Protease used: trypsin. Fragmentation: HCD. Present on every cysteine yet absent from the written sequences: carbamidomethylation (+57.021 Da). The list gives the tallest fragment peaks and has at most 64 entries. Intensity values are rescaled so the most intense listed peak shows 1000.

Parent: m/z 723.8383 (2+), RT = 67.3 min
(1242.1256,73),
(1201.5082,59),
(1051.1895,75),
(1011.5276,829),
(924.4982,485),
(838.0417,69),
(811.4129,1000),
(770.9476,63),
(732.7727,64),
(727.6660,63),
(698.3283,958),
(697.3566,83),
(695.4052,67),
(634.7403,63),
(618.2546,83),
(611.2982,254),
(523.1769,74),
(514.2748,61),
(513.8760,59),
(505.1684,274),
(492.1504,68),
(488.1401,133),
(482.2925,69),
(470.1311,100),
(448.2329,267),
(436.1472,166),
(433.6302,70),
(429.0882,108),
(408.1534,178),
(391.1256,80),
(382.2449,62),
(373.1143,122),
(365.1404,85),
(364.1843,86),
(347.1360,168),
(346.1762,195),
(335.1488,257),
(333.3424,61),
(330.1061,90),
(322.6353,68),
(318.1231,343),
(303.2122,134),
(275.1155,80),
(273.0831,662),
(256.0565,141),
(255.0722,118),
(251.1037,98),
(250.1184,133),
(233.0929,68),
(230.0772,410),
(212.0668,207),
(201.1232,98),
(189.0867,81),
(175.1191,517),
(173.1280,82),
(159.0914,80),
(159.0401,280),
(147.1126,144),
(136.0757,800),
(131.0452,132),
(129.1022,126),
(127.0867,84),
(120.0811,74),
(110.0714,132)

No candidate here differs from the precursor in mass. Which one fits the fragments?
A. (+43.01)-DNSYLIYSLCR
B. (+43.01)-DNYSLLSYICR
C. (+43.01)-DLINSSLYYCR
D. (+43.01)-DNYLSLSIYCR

Answer: B
Count of matched b and y ions: 9 for A, 12 for B, 3 for C and 9 for D.

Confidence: confident, 99%
Ions assigned: a1 at 131.0452; imm(Y) at 136.0757; b1 at 159.0401; internal SL-CO at 173.1280; y1 at 175.1191; internal SL at 201.1232; internal YS-H2O at 233.0929; internal YS at 251.1037; b2-H2O at 255.0722; b2-NH3 at 256.0565; b2 at 273.0831; y2-NH3 at 318.1231; y2 at 335.1488; internal YSL-H2O at 346.1762; internal YSL at 364.1843; a3 at 408.1534; b3 at 436.1472; y3 at 448.2329; b4-H2O at 505.1684; b4 at 523.1769; y4 at 611.2982; b5-H2O at 618.2546; y5 at 698.3283; y6 at 811.4129; y7 at 924.4982; y8 at 1011.5276